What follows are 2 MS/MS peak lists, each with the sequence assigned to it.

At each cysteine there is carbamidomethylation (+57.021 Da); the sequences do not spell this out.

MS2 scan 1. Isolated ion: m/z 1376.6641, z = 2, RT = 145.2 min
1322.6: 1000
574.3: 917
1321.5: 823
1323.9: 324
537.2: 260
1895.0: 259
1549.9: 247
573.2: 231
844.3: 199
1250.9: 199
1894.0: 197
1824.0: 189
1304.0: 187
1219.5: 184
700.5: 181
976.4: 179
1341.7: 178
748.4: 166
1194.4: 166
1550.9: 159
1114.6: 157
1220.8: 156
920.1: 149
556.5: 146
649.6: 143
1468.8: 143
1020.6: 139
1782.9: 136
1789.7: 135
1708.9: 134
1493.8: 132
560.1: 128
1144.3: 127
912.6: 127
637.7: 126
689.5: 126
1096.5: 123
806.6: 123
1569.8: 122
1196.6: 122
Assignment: [Gln->pyro-Glu]-QAITSAGTGCMAALDAERYLDGLADAK
Certainty: 90%
Competing matches: n/a
Chemical formula: C115H186N32O42S2 | Organism: Escherichia coli
Fragment annotation: {"y6": 574.3, "y7": 689.5, "y11": 1250.9, "y14": 1549.9, "y19(2+)": 1020.6, "y6-H2O": 556.5, "b6-H2O": 537.2, "b12-H2O": 1114.6, "y12 or y26(2+)": 1321.5, "y14 M+1": 1550.9}

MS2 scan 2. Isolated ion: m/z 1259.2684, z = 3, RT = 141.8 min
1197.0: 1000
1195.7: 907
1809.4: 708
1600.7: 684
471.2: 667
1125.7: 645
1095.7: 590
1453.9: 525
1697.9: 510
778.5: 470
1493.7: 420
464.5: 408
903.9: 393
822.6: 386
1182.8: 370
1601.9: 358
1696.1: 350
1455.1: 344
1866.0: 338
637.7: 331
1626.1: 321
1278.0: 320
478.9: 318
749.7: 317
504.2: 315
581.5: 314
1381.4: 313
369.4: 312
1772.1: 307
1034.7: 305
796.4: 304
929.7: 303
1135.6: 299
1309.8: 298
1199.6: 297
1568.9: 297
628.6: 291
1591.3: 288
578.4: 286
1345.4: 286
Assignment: YSMPVPMMNIINGGEHADNNVDIQEFM[Oxidation]IQPVGAK
Certainty: 85%
Competing matches: another sequence or form (15%)
Chemical formula: C163H255N43O52S4 | Organism: Escherichia coli
Fragment annotation: {"y5": 471.2, "y10": 1135.6, "y28(3+)": 1034.7, "y31(2+)": 1697.9, "b4": 478.9, "b5": 578.4}

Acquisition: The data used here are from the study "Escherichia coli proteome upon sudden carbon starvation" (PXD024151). Source organism: Escherichia coli. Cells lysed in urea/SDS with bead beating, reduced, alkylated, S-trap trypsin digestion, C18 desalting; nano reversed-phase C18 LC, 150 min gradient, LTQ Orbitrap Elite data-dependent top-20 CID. Experimental condition: material: cells. The digestion used trypsin. The fragmentation method was CID, and the measurements were made on LTQ Orbitrap Elite. Expect fragment mass errors of up to 0.5 m/z.